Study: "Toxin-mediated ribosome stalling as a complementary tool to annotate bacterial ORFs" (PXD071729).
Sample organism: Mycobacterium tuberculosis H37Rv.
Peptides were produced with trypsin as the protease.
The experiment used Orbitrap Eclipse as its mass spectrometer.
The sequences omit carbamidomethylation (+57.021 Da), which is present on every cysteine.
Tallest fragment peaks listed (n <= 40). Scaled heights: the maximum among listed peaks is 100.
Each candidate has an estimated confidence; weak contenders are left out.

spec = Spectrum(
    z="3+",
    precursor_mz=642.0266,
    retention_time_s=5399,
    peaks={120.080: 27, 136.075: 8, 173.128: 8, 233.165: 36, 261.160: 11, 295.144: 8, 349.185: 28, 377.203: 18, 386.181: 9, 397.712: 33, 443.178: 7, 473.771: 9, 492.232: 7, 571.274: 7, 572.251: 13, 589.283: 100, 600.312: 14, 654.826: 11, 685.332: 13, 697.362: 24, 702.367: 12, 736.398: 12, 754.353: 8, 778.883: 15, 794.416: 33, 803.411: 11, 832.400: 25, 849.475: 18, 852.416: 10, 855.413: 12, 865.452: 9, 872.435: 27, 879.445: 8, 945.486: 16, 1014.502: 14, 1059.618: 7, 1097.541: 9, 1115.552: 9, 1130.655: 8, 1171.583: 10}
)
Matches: {"SIGVEHILPIAPPPQEAR": "90%"}
Modified residues: none
Precursor mass error: +0.1 ppm
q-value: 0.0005
Protein match: Probable fatty acid methyltransferase Rv3720 (Rv3720, O69687)
Residues: 108-125
Species: Mycobacterium tuberculosis
Neutral mass: 1923.058 Da
Order not shown by the fragments: S1-I7, P14-R18
Ion assignments:
* 600.312 = y5
* 697.362 = y6
* 349.185 = y6++
* 794.416 = y7
* 397.712 = y7++
* 865.452 = y8
* 736.398 = b7
* 849.475 = b8
* 473.771 = b9++
* 1059.618 = b10
* 1130.655 = b11
* 173.128 = a2